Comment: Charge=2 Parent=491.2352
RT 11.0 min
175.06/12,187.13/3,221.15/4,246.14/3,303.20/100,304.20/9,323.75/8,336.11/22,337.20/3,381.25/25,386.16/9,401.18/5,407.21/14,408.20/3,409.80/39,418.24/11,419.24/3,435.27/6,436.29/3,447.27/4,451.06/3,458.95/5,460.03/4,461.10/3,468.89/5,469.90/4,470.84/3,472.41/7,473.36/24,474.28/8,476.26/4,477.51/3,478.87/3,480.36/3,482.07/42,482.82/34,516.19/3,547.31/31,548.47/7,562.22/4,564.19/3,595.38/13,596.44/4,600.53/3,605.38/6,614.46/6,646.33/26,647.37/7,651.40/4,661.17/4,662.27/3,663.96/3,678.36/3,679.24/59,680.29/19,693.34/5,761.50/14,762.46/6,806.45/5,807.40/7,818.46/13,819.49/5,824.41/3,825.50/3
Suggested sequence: YGDVEDKR [confident]
Modified residues: none | Molecular formula: C41H64N12O16 | Mass error: -0.5 ppm | Intensity explained: 68% | Cleavages seen: 7 of 7 | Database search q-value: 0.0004
Matched peaks:
y1	175.06
b2	221.15
y2	303.20
b3	336.11
y6++	381.25
a4	407.21
y7++	409.80
y3	418.24
y3 iso1	419.24
b4	435.27
p-H2O++	482.07
y4	547.31
y4 iso1	548.47
b5	564.19
y5	646.33
y5 iso1	647.37
b6-H2O	661.17
b6	679.24
b6 iso1	680.29
y6	761.50
y6 iso1	762.46
b7	807.40
y7	818.46
y7 iso1	819.49

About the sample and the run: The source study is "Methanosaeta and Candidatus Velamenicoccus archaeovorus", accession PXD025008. Recorded for this sample: run type: fraction series; organism: Methanosaeta and Candidatus Velamenicoccus archaeovorus (enrichment culture); material: cells; medium: methanogenic medium with limonene as carbon source; fraction: gel slice 10. Digestion: trypsin. For these measurements the instrument was LTQ Orbitrap Velos and fragmentation was done by CID. Fragments were measured at unit resolution, so match them within 0.5 m/z.